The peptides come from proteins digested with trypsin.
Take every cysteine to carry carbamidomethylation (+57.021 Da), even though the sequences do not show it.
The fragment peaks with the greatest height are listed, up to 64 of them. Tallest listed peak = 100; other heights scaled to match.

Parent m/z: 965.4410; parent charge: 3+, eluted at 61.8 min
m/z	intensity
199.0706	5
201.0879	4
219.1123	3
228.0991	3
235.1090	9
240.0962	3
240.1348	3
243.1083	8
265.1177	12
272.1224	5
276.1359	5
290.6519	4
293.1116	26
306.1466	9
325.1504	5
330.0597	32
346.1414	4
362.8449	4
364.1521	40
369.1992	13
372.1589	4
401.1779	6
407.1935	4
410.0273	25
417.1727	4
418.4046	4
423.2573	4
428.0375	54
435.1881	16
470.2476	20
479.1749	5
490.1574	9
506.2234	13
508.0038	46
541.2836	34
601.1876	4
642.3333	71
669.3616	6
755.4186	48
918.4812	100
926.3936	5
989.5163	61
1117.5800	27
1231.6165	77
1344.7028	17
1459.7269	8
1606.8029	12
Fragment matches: y3 +GHR (369.1992), y4 +T (470.2476), y5 +A (541.2836), y6 +T (642.3333), y7 +L (755.4186), y8 +Y (918.4812), y9 +A (989.5163), y10 +Q (1117.5800), y11 +N (1231.6165), y12 +I (1344.7028), y13 +D (1459.7269), y14 +F (1606.8029), b3 +AAY (306.1466), b4 +E (435.1881), b5 +A (506.2234), b4-H2O (417.1727), a4 (407.1935), int EA (201.0879), int AF (219.1123), int AY (235.1090), int NQ (243.1083), int YE-CO (265.1177), int FQ (276.1359), int YE (293.1116), int AYE-H2O (346.1414), int AYE (364.1521), int SEFD (479.1749)
Candidate sequences:
#1 AAYEAFQSGM(ox)SEFDINQAYLTATGHR - confident, 99%
PTMs: oxidation on M10 | Formula: C126H184N34O43S | Calculated monoisotopic mass: 2893.2977 Da | Precursor mass error: +1.2 ppm | Intensity explained: 74%